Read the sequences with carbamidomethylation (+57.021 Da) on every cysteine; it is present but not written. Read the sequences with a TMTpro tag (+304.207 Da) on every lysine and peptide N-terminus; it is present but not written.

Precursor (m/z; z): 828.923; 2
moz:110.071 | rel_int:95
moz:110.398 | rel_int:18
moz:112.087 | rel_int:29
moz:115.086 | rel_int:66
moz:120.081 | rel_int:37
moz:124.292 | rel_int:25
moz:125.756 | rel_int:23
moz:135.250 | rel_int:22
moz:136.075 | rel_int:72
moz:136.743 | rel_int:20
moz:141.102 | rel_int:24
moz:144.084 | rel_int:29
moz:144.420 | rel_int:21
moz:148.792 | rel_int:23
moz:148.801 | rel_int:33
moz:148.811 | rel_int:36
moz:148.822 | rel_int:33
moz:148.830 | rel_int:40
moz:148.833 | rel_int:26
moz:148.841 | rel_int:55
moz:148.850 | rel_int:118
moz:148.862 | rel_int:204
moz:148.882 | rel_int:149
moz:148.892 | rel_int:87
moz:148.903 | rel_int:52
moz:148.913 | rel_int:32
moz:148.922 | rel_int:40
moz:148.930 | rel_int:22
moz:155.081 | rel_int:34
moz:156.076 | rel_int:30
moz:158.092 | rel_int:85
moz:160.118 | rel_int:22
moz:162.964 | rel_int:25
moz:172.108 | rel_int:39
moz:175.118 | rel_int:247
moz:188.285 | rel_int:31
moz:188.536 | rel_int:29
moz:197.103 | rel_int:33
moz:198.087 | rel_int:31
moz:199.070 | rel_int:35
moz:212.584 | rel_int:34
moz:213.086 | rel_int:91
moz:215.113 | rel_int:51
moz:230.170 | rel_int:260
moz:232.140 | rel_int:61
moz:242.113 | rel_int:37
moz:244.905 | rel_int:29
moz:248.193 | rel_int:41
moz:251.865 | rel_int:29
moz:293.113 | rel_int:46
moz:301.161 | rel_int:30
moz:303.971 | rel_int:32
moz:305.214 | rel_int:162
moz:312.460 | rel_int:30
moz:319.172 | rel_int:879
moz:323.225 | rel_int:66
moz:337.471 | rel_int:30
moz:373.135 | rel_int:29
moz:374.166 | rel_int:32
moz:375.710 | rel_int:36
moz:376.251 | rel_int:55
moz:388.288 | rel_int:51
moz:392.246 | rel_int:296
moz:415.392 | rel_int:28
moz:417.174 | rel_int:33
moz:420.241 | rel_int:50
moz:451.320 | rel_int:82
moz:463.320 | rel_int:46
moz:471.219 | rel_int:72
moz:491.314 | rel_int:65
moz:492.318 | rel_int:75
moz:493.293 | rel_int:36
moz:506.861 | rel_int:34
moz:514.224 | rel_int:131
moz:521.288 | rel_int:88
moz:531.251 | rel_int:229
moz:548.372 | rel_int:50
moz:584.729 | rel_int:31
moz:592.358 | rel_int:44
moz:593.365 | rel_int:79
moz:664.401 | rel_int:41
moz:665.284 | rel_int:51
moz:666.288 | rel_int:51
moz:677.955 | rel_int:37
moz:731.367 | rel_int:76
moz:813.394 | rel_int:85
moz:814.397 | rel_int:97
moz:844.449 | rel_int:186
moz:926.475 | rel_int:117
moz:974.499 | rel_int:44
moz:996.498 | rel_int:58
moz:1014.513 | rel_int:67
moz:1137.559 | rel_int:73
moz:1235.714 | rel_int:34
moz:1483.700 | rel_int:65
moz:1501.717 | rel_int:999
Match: SEYELSIPDSGR
ID confidence: 99%
Other contenders: none found
PTMs: only the fixed ones; Theoretical neutral mass: 1655.8327 Da; Share of listed intensity explained: 37%; Protein's organism: Mus musculus; Measured neutral mass: 1655.831 Da
Fragment ions:
imm. R-NH3: 112.087
imm. Y: 136.075
y1-NH3: 158.092
y1: 175.118
y2-NH3: 215.113
y2: 232.140
y3-H2O: 301.161
tag ion: 305.214
y3: 319.172
b1: 392.246
y4-NH3: 417.174
a2: 493.293
y5-NH3: 514.224
b2: 521.288
y5: 531.251
y7: 731.367
b4: 813.394
y8: 844.449
b5: 926.475

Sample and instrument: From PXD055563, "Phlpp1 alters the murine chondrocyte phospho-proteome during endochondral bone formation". organism=Mus musculus. Sample details: material: chondrocytes; extract: total protein (unenriched); fraction: 03. Protein cleavage by trypsin. The instrument was Orbitrap Fusion Lumos.